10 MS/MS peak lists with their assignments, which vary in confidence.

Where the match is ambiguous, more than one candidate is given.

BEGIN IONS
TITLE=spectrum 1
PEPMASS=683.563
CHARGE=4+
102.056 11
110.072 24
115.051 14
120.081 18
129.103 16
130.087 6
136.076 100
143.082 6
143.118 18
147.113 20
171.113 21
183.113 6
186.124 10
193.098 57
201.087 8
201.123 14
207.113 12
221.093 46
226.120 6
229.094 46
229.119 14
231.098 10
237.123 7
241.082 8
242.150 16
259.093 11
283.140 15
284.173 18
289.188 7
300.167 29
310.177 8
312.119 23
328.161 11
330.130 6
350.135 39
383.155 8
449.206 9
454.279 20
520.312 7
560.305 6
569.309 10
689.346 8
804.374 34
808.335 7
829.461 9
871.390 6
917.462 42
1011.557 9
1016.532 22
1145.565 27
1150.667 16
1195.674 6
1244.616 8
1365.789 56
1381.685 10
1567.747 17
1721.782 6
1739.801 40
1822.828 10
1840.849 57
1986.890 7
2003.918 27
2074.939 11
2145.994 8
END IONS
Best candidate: GGNVEEAAYTGDGEHVNSDFLN[Deamidated]GLHK - 99%
Bonds covered: 17 of 25
Source protein: Leucine--tRNA ligase (leuS, P36430)
Organism: Bacillus subtilis
Measured neutral mass: 2730.223 Da
Peak assignments: 136.076 = immonium Y, 1840.849 = y17, 229.094 = b3, 1739.801 = y16, 350.135 = internal-SDF, 300.167 = a4, 2003.918 = y18, 1145.565 = y10, 110.072 = immonium H, 312.119 = internal-EEA-18, 171.113 = internal-GL, 454.279 = y4, 147.113 = y1, 284.173 = y2, 120.081 = immonium F, 143.118 = internal-GL-28, 1567.747 = y14, 129.103 = y1-18, 115.051 = b2, 229.119 = internal-VE, 201.123 = internal-VE-28, 2074.939 = y19, 259.093 = internal-EE, 328.161 = b4, 102.056 = immonium E, 231.098 = internal-EE-28, 1822.828 = y17-18, 569.309 = y5, 1381.685 = y12, 829.461 = y7, 201.087 = internal-EA, 2145.994 = y20, 1244.616 = y11, 241.082 = internal-EE-18, 1986.890 = y18-17, 1721.782 = y16-18, 130.087 = y1-17, 330.130 = internal-EEA, 143.082 = internal-AA

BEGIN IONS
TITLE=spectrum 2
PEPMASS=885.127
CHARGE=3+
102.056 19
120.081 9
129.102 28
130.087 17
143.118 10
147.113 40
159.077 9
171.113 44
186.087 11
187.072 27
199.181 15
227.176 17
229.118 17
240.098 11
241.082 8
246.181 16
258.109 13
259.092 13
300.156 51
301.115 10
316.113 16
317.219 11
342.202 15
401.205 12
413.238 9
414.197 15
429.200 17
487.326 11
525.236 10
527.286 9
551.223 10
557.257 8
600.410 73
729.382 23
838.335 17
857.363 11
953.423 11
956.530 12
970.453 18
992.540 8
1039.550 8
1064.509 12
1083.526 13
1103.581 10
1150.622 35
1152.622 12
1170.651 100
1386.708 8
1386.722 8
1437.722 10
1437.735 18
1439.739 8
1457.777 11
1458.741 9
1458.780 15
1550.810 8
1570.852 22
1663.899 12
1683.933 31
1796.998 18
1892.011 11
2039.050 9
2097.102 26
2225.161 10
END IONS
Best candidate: LGEEQNADILIATDP[Oxidation]DADRLGIAVK - 65%; or another sequence or form - 35%
Measured neutral mass: 2652.359 Da
Peak assignments: 1170.651 = y11, 600.410 = y6, 300.156 = b3, 171.113 = b2, 147.113 = y1, 1683.933 = y16, 129.102 = y1-18, 187.072 = internal-GE, 2097.102 = y20, 729.382 = y14^2, 1570.852 = y15, 102.056 = immonium E, 970.453 = b9, 1796.998 = y17, 130.087 = y1-17, 227.176 = internal-IL, 229.118 = internal-DI, 429.200 = b4, 246.181 = y2, 316.113 = internal-GEE, 342.202 = internal-DIL, 199.181 = internal-IL-28, 1458.780 = y14 13C, 414.197 = internal-NADI, 258.109 = internal-EQ, 259.092 = internal-EE, 1083.526 = b10, 956.530 = y18^2, 401.205 = a4, 1152.622 = y11-18, 1457.777 = y14, 240.098 = internal-EQ-18, 857.363 = b8, 487.326 = y5, 186.087 = internal-NA, 317.219 = y3, 953.423 = b9-17, 2225.161 = y21, 143.118 = a2, 301.115 = internal-NAD, 159.077 = internal-GE-28, 413.238 = internal-ADIL, 241.082 = internal-EE-18, 1386.722 = y13, 1439.739 = y14-18, 557.257 = b5

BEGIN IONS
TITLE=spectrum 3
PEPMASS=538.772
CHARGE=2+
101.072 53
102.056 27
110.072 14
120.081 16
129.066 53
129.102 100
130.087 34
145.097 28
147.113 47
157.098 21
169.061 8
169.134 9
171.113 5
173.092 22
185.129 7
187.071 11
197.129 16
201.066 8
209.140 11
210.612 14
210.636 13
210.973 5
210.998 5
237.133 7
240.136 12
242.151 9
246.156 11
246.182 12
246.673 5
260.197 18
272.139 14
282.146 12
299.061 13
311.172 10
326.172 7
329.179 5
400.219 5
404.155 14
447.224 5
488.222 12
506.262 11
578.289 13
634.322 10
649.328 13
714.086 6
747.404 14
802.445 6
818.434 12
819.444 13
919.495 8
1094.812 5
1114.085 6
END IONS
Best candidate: GAEGLANW[Dioxidation]VK - 90%
Bonds covered: 6 of 9
Source protein: Pyruvate carboxylase (pyc, Q9KWU4)
Organism: Bacillus subtilis
Measured neutral mass: 1075.529 Da
Peak assignments: 129.102 = y1-18, 129.066 = b2, 101.072 = a2, 147.113 = y1, 130.087 = y1-17, 102.056 = immonium E, 404.155 = internal-ANW[Dioxidation], 578.289 = y4, 819.444 = y7, 649.328 = y5, 246.182 = y2, 242.151 = internal-GLA, 447.224 = y3-17

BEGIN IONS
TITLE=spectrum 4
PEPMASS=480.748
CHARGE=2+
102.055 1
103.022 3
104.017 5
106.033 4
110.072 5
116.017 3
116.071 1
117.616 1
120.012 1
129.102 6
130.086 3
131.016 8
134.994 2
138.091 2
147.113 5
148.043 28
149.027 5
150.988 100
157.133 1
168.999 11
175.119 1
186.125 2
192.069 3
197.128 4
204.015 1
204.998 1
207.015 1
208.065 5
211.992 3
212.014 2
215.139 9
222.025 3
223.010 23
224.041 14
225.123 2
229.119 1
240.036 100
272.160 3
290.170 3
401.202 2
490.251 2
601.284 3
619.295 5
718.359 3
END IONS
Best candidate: ELVEAEE[Methyl]K - 40%; or another sequence or form - 60%
Measured neutral mass: 959.481 Da
Peak assignments: 215.139 = a2, 129.102 = y1-18, 619.295 = y5, 147.113 = y1, 601.284 = y5-18, 272.160 = y2-18, 718.359 = y6, 130.086 = y1-17, 290.170 = y2, 490.251 = y4, 401.202 = y3-18, 225.123 = b2-18, 102.055 = a1

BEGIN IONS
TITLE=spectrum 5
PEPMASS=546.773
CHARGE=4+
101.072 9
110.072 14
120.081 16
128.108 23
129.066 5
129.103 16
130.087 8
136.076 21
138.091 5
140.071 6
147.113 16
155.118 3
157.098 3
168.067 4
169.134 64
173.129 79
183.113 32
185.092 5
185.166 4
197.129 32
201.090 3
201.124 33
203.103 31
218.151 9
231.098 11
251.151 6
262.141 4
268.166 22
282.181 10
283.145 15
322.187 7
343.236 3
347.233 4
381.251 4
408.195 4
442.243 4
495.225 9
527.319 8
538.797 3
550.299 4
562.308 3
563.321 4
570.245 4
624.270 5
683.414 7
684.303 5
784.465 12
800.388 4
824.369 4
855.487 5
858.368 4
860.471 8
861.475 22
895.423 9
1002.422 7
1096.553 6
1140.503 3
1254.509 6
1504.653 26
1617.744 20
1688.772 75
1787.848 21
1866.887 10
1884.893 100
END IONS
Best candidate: unassigned
Measured neutral mass: 2183.063 Da

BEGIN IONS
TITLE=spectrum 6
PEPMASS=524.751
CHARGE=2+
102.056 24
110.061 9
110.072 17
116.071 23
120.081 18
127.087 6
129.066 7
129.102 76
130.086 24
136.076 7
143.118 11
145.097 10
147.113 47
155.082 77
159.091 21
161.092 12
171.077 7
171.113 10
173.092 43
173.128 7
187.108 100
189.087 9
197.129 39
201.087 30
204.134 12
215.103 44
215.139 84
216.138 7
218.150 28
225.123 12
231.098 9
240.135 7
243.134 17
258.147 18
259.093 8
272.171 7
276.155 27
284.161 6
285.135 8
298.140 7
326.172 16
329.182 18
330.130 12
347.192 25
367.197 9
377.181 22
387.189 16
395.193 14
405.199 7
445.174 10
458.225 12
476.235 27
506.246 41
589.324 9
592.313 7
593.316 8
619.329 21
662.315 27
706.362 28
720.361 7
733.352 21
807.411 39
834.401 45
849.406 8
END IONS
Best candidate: KEAENEAEK picked at isotope +1 - 90%
Bonds covered: 7 of 8
Source protein: Swarming motility protein SwrC (swrC, O31501)
Organism: Bacillus subtilis
Measured neutral mass: 1047.487 Da (M+1 peak)
Peak assignments: 129.102 = y1-18, 147.113 = y1, 476.235 = y4, 276.155 = y2, 347.192 = y3, 130.086 = y1-17, 102.056 = immonium E, 258.147 = b2, 329.182 = b3, 458.225 = b4, 240.135 = b2-18

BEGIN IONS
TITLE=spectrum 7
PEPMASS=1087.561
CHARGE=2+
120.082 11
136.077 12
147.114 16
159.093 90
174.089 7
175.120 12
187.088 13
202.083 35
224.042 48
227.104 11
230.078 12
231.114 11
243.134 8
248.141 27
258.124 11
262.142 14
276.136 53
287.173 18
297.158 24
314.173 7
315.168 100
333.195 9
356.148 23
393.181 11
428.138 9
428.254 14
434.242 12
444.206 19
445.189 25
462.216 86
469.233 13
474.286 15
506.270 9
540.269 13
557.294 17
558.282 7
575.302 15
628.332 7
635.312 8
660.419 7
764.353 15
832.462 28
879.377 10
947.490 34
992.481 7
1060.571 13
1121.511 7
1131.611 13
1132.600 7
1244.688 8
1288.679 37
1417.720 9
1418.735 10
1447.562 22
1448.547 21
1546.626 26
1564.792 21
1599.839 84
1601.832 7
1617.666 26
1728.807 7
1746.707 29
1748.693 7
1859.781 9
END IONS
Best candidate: QFWLPEEIALN[Deamidated]GDLLTWK - 99%
Bonds covered: 12 of 17
Measured neutral mass: 2173.107 Da
Peak assignments: 159.093 = immonium W, 462.216 = b3, 1599.839 = y14, 276.136 = b2, 947.490 = y8, 832.462 = y7, 248.141 = a2, 445.189 = b3-17, 356.148 = internal-PEE, 444.206 = b3-18, 557.294 = b4-18, 147.114 = y1, 575.302 = b4, 1131.611 = y10, 540.269 = internal-PEEIA, 1060.571 = y9, 469.233 = internal-LPEE, 434.242 = y3, 258.124 = b2-18, 120.082 = immonium F, 227.104 = internal-PE, 333.195 = y2, 243.134 = internal-EI, 1244.688 = y11, 314.173 = internal-EIA, 660.419 = y5

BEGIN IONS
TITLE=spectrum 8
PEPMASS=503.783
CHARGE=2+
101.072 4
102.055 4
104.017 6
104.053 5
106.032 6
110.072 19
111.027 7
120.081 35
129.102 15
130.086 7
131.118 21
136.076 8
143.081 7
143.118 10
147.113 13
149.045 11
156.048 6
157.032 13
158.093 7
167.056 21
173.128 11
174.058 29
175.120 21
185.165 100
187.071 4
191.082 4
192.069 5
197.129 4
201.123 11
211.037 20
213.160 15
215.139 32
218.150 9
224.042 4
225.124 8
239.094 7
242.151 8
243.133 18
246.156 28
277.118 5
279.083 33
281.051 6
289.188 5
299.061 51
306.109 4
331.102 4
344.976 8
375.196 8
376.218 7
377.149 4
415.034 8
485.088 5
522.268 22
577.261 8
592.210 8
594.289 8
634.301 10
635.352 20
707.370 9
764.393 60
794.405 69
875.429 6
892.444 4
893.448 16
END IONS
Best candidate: VISIW[Dioxidation]SAAK - 90%
Bonds covered: 7 of 8
Source protein: DNA-directed RNA polymerase subunit beta' (rpoC, P37871)
Organism: Bacillus subtilis
Measured neutral mass: 1005.551 Da
Peak assignments: 185.165 = a2, 794.405 = y7, 213.160 = b2, 129.102 = y1-18, 147.113 = y1, 201.123 = y2-17, 707.370 = y6, 218.150 = y2, 594.289 = y5, 577.261 = y5-17, 130.086 = y1-17, 376.218 = y4, 289.188 = y3

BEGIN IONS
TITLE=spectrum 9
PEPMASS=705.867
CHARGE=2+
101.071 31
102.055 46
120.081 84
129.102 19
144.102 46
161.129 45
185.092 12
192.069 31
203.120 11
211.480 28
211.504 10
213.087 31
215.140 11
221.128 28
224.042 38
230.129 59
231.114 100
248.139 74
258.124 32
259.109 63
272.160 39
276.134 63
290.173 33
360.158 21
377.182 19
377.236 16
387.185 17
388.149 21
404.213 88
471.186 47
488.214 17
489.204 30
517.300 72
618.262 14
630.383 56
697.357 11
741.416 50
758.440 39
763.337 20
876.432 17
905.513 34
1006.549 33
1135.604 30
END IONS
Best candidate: QFETFQILNE[Methyl]K - 80%; or QFETFQILNEK[Methyl] - 10%
Source protein: Pyruvate dehydrogenase E1 component subunit alpha (pdhA, P21881)
Organism: Bacillus subtilis
Measured neutral mass: 1409.719 Da
Peak assignments, taking the likeliest candidate: 404.213 = y3, 120.081 = immonium F, 248.139 = a2, 517.300 = y4, 259.109 = b2-17, 276.134 = b2, 630.383 = y5, 741.416 = y6-17, 102.055 = immonium E, 272.160 = y2-18, 758.440 = y6, 905.513 = y7, 1006.549 = y8, 290.173 = y2, 258.124 = b2-18, 101.071 = a1, 1135.604 = y9, 489.204 = b4-17, 388.149 = b3-17, 763.337 = b6-18, 377.182 = a3, 129.102 = y1-18, 387.185 = y3-17, 876.432 = b7-18, 488.214 = b4-18, 697.357 = precursor-17^2

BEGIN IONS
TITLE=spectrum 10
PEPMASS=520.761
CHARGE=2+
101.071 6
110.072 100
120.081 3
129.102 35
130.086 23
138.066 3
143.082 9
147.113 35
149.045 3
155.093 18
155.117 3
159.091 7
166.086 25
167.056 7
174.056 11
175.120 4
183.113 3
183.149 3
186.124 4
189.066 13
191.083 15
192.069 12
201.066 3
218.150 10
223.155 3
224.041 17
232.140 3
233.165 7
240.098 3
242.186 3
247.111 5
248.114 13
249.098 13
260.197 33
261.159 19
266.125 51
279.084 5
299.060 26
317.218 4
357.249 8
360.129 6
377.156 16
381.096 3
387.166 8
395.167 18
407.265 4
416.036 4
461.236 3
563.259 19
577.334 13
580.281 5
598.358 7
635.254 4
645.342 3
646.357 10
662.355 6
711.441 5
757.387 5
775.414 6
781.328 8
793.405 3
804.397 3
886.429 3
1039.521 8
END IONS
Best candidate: HQEPAW[Dioxidation]LK - 90%
Bonds covered: 5 of 7
Source protein: Iron-sulfur cluster assembly protein SufD (sufD, O32165)
Organism: Bacillus subtilis
Measured neutral mass: 1039.507 Da
Peak assignments: 110.072 = immonium H, 266.125 = b2, 147.113 = y1, 129.102 = y1-18, 260.197 = y2, 130.086 = y1-17, 563.259 = b5, 395.167 = b3, 377.156 = b3-18, 248.114 = b2-18, 249.098 = b2-17, 646.357 = y5, 387.166 = internal-PAW[Dioxidation], 781.328 = b6, 159.091 = immonium W, 101.071 = immonium Q, 757.387 = y6-18, 242.186 = y2-18, 461.236 = y3-17, 886.429 = y7-17

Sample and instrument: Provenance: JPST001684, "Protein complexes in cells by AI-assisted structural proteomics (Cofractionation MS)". The sample analysed here came from Bacillus subtilis subsp. subtilis str. 168. The digestion used trypsin. The measurements were made on Q Exactive.